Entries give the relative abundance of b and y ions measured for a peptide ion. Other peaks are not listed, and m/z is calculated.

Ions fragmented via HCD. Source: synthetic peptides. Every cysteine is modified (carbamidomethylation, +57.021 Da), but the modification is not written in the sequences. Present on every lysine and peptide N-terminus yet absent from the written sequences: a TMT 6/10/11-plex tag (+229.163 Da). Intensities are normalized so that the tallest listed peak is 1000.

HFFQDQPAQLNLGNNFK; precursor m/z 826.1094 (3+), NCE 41
<pre>
productMz=367.229 height=1000 id=b1
productMz=514.298 height=770 id=b2
productMz=376.276 height=750 id=y1
productMz=904.451 height=580 id=b5
productMz=452.729 height=570 id=b5^2
productMz=661.366 height=450 id=b3
productMz=808.451 height=420 id=y5
productMz=516.759 height=400 id=b6^2
productMz=523.344 height=380 id=y2
productMz=1032.510 height=380 id=b6
productMz=395.216 height=290 id=b4^2
productMz=789.424 height=220 id=b4
productMz=637.387 height=210 id=y3
productMz=751.430 height=130 id=y4
productMz=331.187 height=110 id=b3^2
productMz=1035.578 height=90 id=y7
productMz=565.285 height=60 id=b7^2
productMz=257.652 height=50 id=b2^2
productMz=600.804 height=40 id=b8^2
productMz=1200.600 height=40 id=b8
productMz=1148.662 height=30 id=y8
productMz=184.118 height=20 id=b1^2
productMz=1129.563 height=20 id=b7
productMz=664.833 height=10 id=b9^2
</pre>

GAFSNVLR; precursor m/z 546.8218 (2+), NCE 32
<pre>
productMz=175.119 height=1000 id=y1
productMz=706.372 height=740 id=b5
productMz=805.441 height=640 id=b6
productMz=918.525 height=410 id=b7
productMz=806.452 height=300 id=y7
productMz=505.297 height=180 id=b3
productMz=735.415 height=180 id=y6
productMz=358.229 height=110 id=b2
productMz=592.329 height=100 id=b4
productMz=287.192 height=60 id=b1
productMz=288.203 height=50 id=y2
productMz=588.346 height=50 id=y5
productMz=501.314 height=30 id=y4
productMz=387.271 height=20 id=y3
productMz=403.730 height=20 id=y7^2
</pre>

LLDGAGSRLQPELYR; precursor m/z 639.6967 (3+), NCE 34
<pre>
productMz=673.862 height=1000 id=y12^2
productMz=571.365 height=591 id=b3
productMz=175.119 height=455 id=y1
productMz=733.912 height=318 id=b12^2
productMz=620.864 height=273 id=b10^2
productMz=677.362 height=273 id=y5
productMz=451.266 height=227 id=y3
productMz=343.254 height=182 id=b1
productMz=500.293 height=182 id=b8^2
productMz=790.454 height=182 id=b13^2
productMz=787.918 height=136 id=y14^2
productMz=871.986 height=136 id=b14^2
productMz=339.184 height=91 id=y5^2
productMz=456.338 height=91 id=b2
productMz=338.182 height=45 id=y2
productMz=628.387 height=45 id=b4
productMz=699.424 height=45 id=b5
productMz=731.376 height=45 id=y13^2
productMz=756.445 height=45 id=b6
productMz=805.420 height=45 id=y6
productMz=918.504 height=45 id=y7
</pre>

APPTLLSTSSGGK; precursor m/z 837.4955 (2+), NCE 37
<pre>
productMz=687.396 height=1000 id=y12^2
productMz=301.207 height=880 id=b1
productMz=852.462 height=690 id=y7
productMz=1373.784 height=540 id=y12
productMz=965.547 height=340 id=y8
productMz=664.383 height=330 id=y5
productMz=765.430 height=300 id=y6
productMz=490.319 height=240 id=y3
productMz=577.351 height=240 id=y4
productMz=1276.731 height=200 id=y11
productMz=376.276 height=170 id=y1
productMz=1078.631 height=160 id=y9
productMz=398.260 height=130 id=b2
productMz=433.297 height=110 id=y2
productMz=1179.678 height=110 id=y10
productMz=709.445 height=100 id=b5
productMz=596.361 height=80 id=b4
productMz=822.529 height=70 id=b6
productMz=638.869 height=50 id=y11^2
productMz=909.561 height=30 id=b7
productMz=1010.608 height=20 id=b8
productMz=1097.640 height=20 id=b9
productMz=1298.715 height=10 id=b12
</pre>

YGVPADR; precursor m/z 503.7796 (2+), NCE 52
<pre>
productMz=175.119 height=1000 id=y1
productMz=450.255 height=670 id=b2
productMz=549.323 height=270 id=b3
productMz=393.234 height=250 id=b1
productMz=458.236 height=160 id=y4
productMz=290.146 height=50 id=y2
productMz=614.326 height=40 id=y6
productMz=361.183 height=30 id=y3
productMz=557.304 height=10 id=y5
</pre>